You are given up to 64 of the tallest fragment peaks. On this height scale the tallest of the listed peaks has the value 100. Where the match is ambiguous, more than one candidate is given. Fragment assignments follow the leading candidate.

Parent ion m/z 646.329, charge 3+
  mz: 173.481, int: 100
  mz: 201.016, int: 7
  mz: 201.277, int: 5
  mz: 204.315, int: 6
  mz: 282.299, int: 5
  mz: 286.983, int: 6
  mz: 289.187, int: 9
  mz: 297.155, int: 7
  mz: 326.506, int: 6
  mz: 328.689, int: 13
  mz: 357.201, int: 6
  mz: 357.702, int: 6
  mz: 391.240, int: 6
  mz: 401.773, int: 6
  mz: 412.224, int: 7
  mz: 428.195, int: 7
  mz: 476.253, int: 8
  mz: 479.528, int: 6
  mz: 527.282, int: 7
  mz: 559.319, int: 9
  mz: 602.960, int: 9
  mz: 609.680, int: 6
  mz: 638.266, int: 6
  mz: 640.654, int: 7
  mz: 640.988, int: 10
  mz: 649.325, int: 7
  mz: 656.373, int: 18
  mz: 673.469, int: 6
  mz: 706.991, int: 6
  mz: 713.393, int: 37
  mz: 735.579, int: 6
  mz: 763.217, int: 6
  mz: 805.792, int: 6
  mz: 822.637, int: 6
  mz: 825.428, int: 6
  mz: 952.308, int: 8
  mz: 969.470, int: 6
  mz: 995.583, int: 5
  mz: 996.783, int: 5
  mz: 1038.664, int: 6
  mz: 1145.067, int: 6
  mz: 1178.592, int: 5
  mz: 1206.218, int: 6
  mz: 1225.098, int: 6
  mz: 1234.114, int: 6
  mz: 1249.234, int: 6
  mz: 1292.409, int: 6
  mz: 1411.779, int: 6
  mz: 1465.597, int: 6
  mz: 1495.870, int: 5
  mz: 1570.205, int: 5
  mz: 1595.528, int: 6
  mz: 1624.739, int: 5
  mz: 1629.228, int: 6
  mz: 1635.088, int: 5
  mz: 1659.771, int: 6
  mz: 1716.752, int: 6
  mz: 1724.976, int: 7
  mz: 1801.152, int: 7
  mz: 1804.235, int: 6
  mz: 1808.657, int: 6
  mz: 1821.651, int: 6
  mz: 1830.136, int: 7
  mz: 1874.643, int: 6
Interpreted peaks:
ion	m/z
y3	289.19
y8^2	328.69
y9^2	357.20
y7	559.32
p-NH3^3	640.65
p-NH3^3+i	640.99
y8	656.37
y9	713.39
Matches:
1. LPNKEEGAEQQGPGAAAAAK | possible, 60%
2. another sequence or form | possible, 40%

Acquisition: The biological source of the sample is Chlamydomonas reinhardtii. Proteins were cut into peptides with trypsin. MS instrument: Orbitrap Fusion | fragmentation: HCD.